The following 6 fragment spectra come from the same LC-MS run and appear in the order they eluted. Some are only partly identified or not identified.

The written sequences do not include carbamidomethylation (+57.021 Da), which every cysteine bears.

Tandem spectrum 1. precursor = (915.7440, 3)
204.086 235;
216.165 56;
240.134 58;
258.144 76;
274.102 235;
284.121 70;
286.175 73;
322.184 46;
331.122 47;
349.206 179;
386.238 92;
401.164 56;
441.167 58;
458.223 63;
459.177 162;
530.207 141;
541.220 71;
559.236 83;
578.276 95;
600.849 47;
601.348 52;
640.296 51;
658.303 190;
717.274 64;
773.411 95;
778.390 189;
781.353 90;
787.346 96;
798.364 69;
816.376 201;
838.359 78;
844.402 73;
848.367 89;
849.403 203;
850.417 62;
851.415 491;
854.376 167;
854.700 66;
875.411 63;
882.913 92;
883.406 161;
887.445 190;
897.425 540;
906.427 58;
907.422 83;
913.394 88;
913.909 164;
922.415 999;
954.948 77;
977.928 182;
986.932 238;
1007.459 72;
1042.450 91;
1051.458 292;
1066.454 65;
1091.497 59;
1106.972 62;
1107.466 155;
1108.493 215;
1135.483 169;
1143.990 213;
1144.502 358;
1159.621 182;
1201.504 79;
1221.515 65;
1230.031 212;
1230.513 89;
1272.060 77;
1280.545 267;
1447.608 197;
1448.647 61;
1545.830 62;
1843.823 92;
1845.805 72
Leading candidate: AITGDGQEEPADISDHTNDTVNDTTK via the M+1 peak
Confidence: high, 99%
Modifications: none | Elemental formula: C110H174N32O50 | Theoretical neutral mass: 2743.2057 Da | Residues the ladder does not order: A1-I2, G6-Q7, P10-I13, S14-T17, N18-D19, T20-V21, N22-D23, T24-K26
Labelled peaks: 274.102 internal TGD, 284.121 internal PAD, 286.175 b3, 331.122 internal TND, 349.206 y3, 441.167 internal SDHT, 458.223 b5, 578.276 y5, 778.390 y7, 875.411 y8-18, 913.909 y17-17^2, 922.415 y17^2, 977.928 y18-18^2, 986.932 y18^2, 1007.459 y9, 1042.450 y19-18^2, 1051.458 y19^2, 1106.972 y20-17^2, 1107.466 y20-17^2+i, 1135.483 y21-17^2, 1143.990 y21^2, 1201.504 y22^2, 1221.515 y23-17^2, 1230.031 y23^2, 1280.545 y24^2, 1447.608 y13, 1843.823 y17

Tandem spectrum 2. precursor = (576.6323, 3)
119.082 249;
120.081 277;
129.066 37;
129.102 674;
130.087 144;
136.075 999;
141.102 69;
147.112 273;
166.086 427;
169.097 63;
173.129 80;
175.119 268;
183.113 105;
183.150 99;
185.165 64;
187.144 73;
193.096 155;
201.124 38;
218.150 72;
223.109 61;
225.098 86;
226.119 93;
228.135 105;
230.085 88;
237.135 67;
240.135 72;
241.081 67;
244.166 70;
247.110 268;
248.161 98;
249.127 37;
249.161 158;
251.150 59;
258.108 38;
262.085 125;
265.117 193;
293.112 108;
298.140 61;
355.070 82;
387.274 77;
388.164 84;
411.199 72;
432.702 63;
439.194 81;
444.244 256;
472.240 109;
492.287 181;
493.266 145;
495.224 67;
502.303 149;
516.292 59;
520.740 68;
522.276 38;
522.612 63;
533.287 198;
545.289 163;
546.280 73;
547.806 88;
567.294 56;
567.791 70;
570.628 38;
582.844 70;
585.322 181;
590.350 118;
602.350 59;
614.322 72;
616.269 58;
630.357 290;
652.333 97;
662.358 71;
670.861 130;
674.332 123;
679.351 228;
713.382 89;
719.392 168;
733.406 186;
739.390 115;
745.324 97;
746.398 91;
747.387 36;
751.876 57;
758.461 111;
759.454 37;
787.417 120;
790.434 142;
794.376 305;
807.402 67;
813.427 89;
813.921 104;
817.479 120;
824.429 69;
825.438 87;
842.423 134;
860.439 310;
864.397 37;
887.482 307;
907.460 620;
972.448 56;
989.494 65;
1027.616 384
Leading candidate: TCSDVHPILQQSLTK via the M+1 peak
Confidence: medium, 80%
Labelled peaks: 129.102 y1-18, 130.087 y1-17, 147.112 y1, 248.161 y2, 262.085 b2, 570.628 precursor-17^3, 582.844 y10^2, 733.406 y13^2, 813.427 y14^2, 813.921 y14^2+i, 817.479 y7, 1027.616 y9

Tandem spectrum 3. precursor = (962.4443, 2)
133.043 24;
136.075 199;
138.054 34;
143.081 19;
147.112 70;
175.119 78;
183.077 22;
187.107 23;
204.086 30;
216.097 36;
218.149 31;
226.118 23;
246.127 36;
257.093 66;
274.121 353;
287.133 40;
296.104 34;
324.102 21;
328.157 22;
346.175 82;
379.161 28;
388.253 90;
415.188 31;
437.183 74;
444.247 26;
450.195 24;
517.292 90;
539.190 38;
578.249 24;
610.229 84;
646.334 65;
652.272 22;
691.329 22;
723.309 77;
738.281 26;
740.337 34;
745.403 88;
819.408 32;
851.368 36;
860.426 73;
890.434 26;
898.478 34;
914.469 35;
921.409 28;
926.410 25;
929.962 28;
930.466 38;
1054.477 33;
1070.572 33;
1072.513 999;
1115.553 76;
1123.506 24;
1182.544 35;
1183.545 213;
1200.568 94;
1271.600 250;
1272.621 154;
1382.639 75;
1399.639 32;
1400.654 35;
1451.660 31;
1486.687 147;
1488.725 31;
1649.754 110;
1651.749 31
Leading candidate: ICYSQAQPDDVEEGLAK via the M+1 peak
Confidence: high, 99%
Modifications: only the fixed ones | Elemental formula: C81H127N21O31S | Theoretical neutral mass: 1921.8728 Da | Protein's organism: Nasonia vitripennis | Residues the ladder does not order: I1-C2, P8-D9, G14-L15
Labelled peaks: 133.043 imm. C(cam), 136.075 imm. Y, 147.112 y1, 216.097 internal SQ, 218.149 y2, 226.118 internal QP, 246.127 a2, 274.121 b2, 287.133 internal SQA, 296.104 internal CY-28, 324.102 internal CY, 328.157 internal QAQ, 379.161 internal YSQ, 388.253 y4, 415.188 internal SQAQ, 437.183 b3, 450.195 internal YSQA, 517.292 y5, 539.190 internal CYSQ, 646.334 y6, 652.272 b5, 691.329 y13-18^2, 723.309 b6, 745.403 y7, 851.368 b7, 860.426 y8, 1072.513 y10, 1182.544 y11-18, 1183.545 y11-17, 1200.568 y11, 1271.600 y12, 1382.639 y13-17, 1399.639 y13, 1400.654 y13+i, 1486.687 y14, 1649.754 y15

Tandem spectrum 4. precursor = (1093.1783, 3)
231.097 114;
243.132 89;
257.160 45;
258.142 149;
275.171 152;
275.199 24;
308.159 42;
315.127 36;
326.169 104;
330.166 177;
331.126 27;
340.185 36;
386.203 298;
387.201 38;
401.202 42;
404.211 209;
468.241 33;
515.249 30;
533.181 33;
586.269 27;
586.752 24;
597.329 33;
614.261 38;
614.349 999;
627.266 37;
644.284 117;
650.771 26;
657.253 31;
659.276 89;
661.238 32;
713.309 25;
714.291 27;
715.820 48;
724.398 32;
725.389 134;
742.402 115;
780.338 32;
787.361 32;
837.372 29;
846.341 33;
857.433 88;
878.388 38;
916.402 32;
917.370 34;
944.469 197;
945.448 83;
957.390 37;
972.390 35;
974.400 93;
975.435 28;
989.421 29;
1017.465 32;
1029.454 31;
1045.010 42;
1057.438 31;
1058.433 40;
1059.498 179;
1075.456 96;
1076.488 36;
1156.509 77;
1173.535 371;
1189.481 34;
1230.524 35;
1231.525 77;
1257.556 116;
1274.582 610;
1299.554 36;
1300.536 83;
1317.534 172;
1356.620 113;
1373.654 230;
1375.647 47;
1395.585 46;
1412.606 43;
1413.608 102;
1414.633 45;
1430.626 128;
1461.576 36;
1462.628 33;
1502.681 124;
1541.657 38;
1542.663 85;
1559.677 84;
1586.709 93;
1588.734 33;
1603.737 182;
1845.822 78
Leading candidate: TVEANESDQTNQIEITEVTNDSDQPIEQK via the M+2 peak
Confidence: high, 99%
Modifications: none | Elemental formula: C133H215N37O59 | Theoretical neutral mass: 3274.4961 Da | Protein's organism: Nasonia vitripennis | Residues the ladder does not order: T1-E3, S7-D8, P25-I26, Q28-K29
Labelled peaks: 231.097 internal TE, 243.132 internal IE, 257.160 y2-18, 258.142 y2-17, 275.171 y2, 315.127 internal EAN, 330.166 b3, 331.126 internal NES, 340.185 internal PIE, 386.203 y3-18, 401.202 b4, 404.211 y3, 468.241 internal QPIE, 515.249 b5, 597.329 y5-17, 614.349 y5, 627.266 b6-17, 644.284 b6, 713.309 b7-18, 714.291 b7-17, 724.398 y6-18, 725.389 y6-17, 742.402 y6, 846.341 b8, 857.433 y7, 944.469 y8, 957.390 b9-17, 974.400 b9, 1057.438 b10-18, 1058.433 b10-17, 1059.498 y9, 1075.456 b10, 1156.509 y10-17, 1173.535 y10, 1189.481 b11, 1257.556 y11-17, 1274.582 y11, 1299.554 b12-18, 1300.536 b12-17, 1317.534 b12, 1356.620 y12-17, 1373.654 y12, 1412.606 b13-18, 1413.608 b13-17, 1430.626 b13, 1502.681 y13, 1541.657 b14-18, 1542.663 b14-17, 1559.677 b14, 1586.709 y14-17, 1603.737 y14

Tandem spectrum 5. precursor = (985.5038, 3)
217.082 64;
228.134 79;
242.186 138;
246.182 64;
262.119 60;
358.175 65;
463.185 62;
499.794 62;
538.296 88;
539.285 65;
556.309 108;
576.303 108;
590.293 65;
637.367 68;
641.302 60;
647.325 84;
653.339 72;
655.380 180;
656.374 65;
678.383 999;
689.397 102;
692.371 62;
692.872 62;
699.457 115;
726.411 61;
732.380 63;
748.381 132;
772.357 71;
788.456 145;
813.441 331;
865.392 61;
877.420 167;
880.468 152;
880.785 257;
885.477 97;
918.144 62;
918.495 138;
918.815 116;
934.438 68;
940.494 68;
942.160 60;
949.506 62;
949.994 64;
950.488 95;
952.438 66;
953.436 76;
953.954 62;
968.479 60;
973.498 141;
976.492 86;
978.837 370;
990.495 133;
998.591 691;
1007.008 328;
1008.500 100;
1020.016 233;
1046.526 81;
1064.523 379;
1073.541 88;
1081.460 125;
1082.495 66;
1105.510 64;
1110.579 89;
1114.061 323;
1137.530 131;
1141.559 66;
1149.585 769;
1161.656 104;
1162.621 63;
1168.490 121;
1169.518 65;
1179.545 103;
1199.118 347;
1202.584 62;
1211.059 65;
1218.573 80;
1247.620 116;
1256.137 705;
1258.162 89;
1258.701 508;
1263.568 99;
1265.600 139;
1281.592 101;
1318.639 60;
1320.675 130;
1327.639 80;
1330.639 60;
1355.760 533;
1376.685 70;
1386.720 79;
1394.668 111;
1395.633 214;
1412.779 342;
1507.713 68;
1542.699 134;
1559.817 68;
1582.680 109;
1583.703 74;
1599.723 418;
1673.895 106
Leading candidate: SEPWHTTNQSINFGPPYPIVINSEVK
Confidence: fairly high, 90%
Modifications: none | Elemental formula: C135H200N34O41 | Theoretical neutral mass: 2953.4610 Da | Protein's organism: Nasonia vitripennis | Residues the ladder does not order: S1-E2, P3-Q9, P18-I19, V20-I21, N22-E24, V25-K26
Labelled peaks: 217.082 b2, 246.182 y2, 358.175 internal PPY, 499.794 y9^2, 576.303 y5, 641.302 b11^2, 678.383 y12^2, 788.456 y7, 885.477 y16-17^2, 998.591 y9, 1081.460 b9, 1161.656 y10, 1168.490 b10, 1258.701 y11, 1263.568 b11-18, 1281.592 b11, 1355.760 y12, 1395.633 b12, 1412.779 y13, 1542.699 b13, 1582.680 b14-17, 1599.723 b14, 1673.895 y15

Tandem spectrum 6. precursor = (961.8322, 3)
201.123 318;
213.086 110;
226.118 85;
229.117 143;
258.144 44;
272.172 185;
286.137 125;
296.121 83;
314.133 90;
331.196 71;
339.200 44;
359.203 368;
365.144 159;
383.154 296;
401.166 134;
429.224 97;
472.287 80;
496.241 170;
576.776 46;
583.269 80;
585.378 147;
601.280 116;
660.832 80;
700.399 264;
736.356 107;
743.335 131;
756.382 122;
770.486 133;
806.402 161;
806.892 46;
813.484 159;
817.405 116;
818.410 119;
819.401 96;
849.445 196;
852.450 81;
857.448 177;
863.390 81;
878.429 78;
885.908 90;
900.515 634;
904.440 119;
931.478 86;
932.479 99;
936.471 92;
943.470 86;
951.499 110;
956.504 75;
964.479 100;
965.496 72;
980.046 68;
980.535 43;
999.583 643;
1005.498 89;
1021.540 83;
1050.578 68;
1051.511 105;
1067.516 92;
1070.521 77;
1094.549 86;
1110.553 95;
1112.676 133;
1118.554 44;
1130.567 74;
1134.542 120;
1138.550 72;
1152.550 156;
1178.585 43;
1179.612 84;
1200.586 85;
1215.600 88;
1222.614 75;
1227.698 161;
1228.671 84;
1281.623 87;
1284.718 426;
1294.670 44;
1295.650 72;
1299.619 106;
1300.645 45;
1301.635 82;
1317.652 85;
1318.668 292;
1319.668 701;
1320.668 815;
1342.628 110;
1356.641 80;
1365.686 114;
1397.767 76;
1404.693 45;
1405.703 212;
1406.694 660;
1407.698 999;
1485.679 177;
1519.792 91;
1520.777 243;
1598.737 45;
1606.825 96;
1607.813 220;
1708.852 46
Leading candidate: LVHQEELSDTFGELGDIVSIDLISPR via the M+1 peak
Confidence: high, 99%
Modifications: none | Elemental formula: C127H204N32O44 | Theoretical neutral mass: 2881.4709 Da | Residues the ladder does not order: L1-E6, P25-R26
Labelled peaks: 272.172 y2, 286.137 internal LGD, 359.203 y3, 472.287 y4, 576.776 b10^2, 585.378 y5, 700.399 y6, 736.356 b6, 743.335 b13^2, 813.484 y7, 819.401 b15-18^2, 849.445 b7, 857.448 y16-17^2, 885.908 b16^2, 900.515 y8, 936.471 b8, 965.496 y18-17^2, 999.583 y9, 1051.511 b9, 1112.676 y10, 1134.542 b10-18, 1152.550 b10, 1227.698 y11, 1281.623 b11-18, 1284.718 y12, 1299.619 b11, 1356.641 b12, 1485.679 b13

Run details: Species sampled: Nasonia vitripennis. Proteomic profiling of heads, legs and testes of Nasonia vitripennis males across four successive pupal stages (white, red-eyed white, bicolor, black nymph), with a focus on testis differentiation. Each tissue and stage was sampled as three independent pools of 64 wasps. Enzymatic digestion was performed using trypsin. MS used: Q Exactive HF.